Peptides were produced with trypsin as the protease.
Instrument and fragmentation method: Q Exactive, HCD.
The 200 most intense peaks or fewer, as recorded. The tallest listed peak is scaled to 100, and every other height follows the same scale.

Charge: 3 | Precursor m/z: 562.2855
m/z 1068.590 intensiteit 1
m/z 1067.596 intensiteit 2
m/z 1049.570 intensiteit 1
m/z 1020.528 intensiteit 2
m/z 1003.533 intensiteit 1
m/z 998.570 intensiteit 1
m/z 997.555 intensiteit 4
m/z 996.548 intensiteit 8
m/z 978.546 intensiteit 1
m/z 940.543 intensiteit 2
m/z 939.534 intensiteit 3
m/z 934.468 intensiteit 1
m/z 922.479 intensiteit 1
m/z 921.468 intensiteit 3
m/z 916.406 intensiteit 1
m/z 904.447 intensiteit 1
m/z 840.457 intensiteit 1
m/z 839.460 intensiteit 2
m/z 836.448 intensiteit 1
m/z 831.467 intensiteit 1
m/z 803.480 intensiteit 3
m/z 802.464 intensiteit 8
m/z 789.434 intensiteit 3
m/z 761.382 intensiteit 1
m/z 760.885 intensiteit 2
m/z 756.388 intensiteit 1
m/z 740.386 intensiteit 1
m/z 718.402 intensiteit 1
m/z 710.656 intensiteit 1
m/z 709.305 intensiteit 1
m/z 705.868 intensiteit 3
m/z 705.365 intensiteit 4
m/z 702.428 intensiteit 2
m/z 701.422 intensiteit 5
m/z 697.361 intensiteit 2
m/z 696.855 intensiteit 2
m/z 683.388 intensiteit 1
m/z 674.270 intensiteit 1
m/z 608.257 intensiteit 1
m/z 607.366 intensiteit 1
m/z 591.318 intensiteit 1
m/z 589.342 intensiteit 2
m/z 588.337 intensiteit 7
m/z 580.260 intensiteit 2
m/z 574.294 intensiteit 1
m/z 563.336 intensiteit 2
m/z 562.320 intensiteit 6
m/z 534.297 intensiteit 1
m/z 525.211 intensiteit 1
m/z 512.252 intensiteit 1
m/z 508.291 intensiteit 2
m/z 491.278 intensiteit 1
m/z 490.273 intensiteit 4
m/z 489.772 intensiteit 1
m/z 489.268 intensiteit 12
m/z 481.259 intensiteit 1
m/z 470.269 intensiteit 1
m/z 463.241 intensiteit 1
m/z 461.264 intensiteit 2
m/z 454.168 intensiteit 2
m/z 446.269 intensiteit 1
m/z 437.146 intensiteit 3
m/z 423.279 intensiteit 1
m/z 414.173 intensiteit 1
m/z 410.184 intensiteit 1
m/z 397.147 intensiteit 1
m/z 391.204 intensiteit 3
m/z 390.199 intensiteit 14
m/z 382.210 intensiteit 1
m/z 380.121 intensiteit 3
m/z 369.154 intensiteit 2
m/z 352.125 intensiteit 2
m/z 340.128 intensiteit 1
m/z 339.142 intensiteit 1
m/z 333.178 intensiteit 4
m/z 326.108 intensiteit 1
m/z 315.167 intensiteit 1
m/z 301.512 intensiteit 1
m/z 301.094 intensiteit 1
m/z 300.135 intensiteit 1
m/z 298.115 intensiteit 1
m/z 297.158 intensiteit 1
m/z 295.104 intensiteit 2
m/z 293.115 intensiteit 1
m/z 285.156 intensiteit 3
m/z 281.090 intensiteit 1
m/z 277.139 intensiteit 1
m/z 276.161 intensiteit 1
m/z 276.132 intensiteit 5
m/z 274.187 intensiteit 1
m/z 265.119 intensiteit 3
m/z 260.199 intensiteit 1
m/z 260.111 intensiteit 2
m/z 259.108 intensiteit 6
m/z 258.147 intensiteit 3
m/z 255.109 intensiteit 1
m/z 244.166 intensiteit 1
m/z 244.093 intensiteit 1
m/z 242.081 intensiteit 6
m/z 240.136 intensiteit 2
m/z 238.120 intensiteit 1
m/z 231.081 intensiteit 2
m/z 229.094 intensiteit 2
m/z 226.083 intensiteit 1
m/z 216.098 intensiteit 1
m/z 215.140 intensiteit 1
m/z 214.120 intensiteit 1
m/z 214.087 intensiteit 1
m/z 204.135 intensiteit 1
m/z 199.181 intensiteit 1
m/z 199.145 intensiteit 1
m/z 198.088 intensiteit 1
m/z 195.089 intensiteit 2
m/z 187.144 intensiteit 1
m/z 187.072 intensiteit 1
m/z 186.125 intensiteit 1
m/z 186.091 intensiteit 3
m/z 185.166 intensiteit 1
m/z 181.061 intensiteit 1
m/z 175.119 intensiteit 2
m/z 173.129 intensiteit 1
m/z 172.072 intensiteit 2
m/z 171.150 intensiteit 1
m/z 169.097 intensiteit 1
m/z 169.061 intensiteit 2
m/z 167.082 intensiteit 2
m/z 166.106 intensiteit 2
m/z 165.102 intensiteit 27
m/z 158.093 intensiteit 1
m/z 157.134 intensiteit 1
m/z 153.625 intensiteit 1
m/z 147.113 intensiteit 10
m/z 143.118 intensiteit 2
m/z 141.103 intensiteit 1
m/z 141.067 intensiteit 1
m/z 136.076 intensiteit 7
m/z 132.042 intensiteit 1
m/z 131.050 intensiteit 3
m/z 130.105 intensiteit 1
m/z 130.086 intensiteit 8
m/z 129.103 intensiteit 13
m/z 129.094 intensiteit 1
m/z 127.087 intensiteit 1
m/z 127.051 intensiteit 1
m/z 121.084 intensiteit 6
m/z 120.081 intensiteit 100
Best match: FQGGNNAGHTLVVGGEK (0.99)
Molecular formula: C72H113N23O24 | Error: +1.1 ppm | Intensity explained: 61%
Fragment assignments: immonium F at 120.081; immonium F isotope at 121.084; y_1-18 at 129.103; y_1-17 at 130.086; y_1-18 isotope at 130.105; y_1 at 147.113; internal-GE-18 at 169.061; internal-VV-28 at 171.150; internal-GN at 172.072; internal-GE at 187.072; internal-TL-28 at 187.144; internal-GH at 195.089; internal-VV at 199.145; internal-VGG at 214.120; internal-TL at 215.140; internal-GGE-18 at 226.083; internal-NN at 229.094; internal-GGE at 244.093; y_2-18 at 258.147; b_2-17 at 259.108; b_2-17 isotope at 260.111; b_2 at 276.132; y_3-18 at 315.167; y_3 at 333.178; y_4 at 390.199; y_4 isotope at 391.204; y_9-18^2+ at 461.264; y_9^2+ at 470.269; y_5 at 489.268; y_5 isotope at 490.273; y_5 2nd isotope at 491.278; y_11^2+ at 534.297; y_6 at 588.337; y_6 isotope at 589.342; y_12^2+ at 591.318; y_15-17^2+ at 696.855; y_15-17^2+ isotope at 697.361; y_7 at 701.422; y_7 isotope at 702.428; y_15^2+ at 705.365; y_15^2+ isotope at 705.868; y_16-17^2+ at 760.885; y_16-17^2+ isotope at 761.382; y_8 at 802.464; y_9 at 939.534; y_9 isotope at 940.543; y_10-18 at 978.546; y_10 at 996.548; y_10 isotope at 997.555; y_11-18 at 1049.570; y_11 at 1067.596